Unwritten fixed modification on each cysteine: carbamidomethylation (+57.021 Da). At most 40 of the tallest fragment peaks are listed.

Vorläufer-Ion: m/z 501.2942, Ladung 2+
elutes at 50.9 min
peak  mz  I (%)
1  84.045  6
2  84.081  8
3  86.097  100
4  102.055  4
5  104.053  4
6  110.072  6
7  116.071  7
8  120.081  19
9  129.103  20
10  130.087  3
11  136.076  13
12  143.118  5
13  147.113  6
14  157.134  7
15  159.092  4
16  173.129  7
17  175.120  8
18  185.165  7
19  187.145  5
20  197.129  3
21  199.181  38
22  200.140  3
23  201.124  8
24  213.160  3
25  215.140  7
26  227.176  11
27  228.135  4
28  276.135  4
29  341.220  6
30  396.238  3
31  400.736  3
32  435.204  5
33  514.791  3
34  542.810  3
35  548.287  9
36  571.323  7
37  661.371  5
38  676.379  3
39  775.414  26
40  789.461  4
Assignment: LINLLMER
Estimated confidence: uncertain
Could also be: LINILMER - uncertain
The sequence fits with Ile and with Leu.
What each peak is (best match): 86.097: imm L/I, 199.181: a2, 775.414: y6, 227.176: b2, 548.287: y4, 175.120: y1, 341.220: b3, 84.045: imm E-H2O, 661.371: y5, 435.204: y3, 102.055: imm E, 104.053: imm M, 228.135: internal-IN, 200.140: internal-IN-CO

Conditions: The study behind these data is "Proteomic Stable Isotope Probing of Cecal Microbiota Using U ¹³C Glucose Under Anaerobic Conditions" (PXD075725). Sample details: organism: mouse cecal microbiota; treatment: 100% U-13C glucose labelling; medium: deoxygenated M9 medium with 0.3 g/L sodium thioglycolate; setting: anaerobic incubation. The proteins had been digested by trypsin. Setup: Orbitrap Fusion Lumos, HCD.